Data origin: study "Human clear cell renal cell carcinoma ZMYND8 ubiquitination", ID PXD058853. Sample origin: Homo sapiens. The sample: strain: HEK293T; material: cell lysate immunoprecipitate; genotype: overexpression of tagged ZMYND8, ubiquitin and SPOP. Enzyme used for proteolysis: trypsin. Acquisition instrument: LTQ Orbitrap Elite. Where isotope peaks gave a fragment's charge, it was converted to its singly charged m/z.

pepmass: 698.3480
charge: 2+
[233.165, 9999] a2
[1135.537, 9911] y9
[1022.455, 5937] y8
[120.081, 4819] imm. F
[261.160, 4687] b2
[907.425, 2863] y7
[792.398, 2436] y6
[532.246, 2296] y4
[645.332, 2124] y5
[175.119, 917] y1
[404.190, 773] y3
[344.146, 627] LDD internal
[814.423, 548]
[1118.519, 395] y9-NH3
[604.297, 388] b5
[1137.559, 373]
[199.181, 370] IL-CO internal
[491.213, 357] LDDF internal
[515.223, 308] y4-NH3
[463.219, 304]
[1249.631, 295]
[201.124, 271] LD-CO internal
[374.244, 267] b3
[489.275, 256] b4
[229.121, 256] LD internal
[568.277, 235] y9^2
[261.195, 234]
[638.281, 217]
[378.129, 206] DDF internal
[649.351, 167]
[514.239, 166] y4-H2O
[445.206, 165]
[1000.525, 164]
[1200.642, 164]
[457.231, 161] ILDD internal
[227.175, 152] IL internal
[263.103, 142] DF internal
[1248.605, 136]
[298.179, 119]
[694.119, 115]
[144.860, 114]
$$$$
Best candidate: FILDDFIQNDR [99%]
Modified residues: none; Elemental formula: C63H94N16O20; Calculated monoisotopic mass: 1394.6830 Da; Intensity explained: 94%; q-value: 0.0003; Source protein: ATP-dependent RNA helicase A (DHX9, Q08211); Protein's organism: Homo sapiens